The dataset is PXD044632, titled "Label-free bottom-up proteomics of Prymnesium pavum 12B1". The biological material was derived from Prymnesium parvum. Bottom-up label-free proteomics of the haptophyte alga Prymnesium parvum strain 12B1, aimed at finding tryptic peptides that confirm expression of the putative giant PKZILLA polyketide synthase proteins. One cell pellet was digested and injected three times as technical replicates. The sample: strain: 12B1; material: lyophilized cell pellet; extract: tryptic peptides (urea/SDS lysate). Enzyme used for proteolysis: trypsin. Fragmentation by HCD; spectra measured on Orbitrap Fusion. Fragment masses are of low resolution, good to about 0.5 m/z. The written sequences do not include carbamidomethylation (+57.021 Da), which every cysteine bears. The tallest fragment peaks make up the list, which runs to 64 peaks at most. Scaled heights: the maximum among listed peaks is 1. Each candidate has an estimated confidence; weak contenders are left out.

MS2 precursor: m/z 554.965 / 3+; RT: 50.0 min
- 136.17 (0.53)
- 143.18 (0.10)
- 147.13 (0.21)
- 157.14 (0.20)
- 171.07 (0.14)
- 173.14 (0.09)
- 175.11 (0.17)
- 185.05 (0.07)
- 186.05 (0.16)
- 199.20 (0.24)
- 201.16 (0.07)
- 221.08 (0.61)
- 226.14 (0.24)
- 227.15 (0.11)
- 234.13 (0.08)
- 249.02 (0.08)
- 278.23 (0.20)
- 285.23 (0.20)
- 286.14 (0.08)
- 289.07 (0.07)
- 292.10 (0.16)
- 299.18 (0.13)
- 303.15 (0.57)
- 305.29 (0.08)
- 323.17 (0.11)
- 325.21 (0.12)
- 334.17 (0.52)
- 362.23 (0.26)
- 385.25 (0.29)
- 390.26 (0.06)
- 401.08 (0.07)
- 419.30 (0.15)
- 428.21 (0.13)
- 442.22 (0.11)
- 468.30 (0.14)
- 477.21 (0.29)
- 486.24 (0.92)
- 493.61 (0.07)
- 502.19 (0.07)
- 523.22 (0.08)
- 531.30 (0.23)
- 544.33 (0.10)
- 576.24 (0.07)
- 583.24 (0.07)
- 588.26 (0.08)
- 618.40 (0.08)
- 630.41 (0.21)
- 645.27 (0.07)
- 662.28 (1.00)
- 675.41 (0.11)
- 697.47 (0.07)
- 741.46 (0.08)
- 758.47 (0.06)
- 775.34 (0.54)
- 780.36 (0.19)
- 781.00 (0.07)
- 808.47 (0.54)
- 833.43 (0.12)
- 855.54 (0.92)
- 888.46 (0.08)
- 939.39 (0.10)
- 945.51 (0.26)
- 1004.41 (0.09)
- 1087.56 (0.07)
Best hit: RIDTPPQPQVIDQR
Posterior probability: 0.99
Next best: none
Monoisotopic mass: 1661.8849 Da
Bonds covered: 10 of 13
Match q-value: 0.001
From protein: Uncharacterized protein (AB1Y20_007492, A0AB34IVK8)
Annotated peaks: b4 486.24; y7 855.54; y2 303.15; b7 808.47; b3 385.25; y4 531.30; y5 630.41; y1-H2O 157.14; y2-H2O 285.23; y1 175.11; b5(2+) 292.10; y7-H2O(2+) 419.30; b4-H2O 468.30; y7(2+) 428.21; b8-NH3 888.46; y6-NH3 741.46; y12(2+) 697.47; b5 583.24; y6 758.47